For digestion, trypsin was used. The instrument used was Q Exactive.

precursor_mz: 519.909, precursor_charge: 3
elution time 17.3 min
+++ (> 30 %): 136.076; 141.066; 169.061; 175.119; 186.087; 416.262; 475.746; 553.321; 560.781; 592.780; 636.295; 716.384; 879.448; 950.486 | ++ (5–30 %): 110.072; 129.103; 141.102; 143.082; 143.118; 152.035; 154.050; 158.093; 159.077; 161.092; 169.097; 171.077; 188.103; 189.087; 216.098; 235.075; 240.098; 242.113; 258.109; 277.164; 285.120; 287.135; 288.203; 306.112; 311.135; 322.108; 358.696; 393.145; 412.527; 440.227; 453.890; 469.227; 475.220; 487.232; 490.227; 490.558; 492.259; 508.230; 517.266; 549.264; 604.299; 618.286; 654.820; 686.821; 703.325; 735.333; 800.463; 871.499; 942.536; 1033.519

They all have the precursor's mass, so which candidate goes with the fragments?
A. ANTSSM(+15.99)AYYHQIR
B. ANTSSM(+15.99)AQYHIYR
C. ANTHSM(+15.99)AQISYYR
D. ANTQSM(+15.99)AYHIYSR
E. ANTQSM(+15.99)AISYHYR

A, that is, ANTSSM(+15.99)AYYHQIR.

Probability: 0.99
Matched peaks: 175.12 -> y1 | 288.20 -> y2 | 416.26 -> y3 | 553.32 -> y4 | 277.16 -> y4^2+ | 716.38 -> y5 | 358.70 -> y5^2+ | 879.45 -> y6 | 440.23 -> y6^2+ | 950.49 -> y7 | 475.75 -> y7^2+ | 549.26 -> y8^2+ | 592.78 -> y9^2+ | 636.30 -> y10^2+ | 686.82 -> y11^2+ | 186.09 -> b2 | 287.14 -> b3 | 1033.52 -> y8-CH4SO | 517.27 -> y8-CH4SO^2+ | 560.78 -> y9-CH4SO^2+ | 604.30 -> y10-CH4SO^2+ | 654.82 -> y11-CH4SO^2+ | 735.33 -> y12-NH3^2+ | 169.06 -> b2-NH3 | 158.09 -> a2 | 161.09 -> int. TS-CO | 171.08 -> int. TS-H2O | 188.10 -> int. NT-CO | 189.09 -> int. TS | 216.10 -> int. NT | 235.08 -> int. SM(+15.99) | 306.11 -> int. SM(+15.99)A | 322.11 -> int. SSM(+15.99) | 393.15 -> int. SSM(+15.99)A | 110.07 -> immonium H | 136.08 -> immonium Y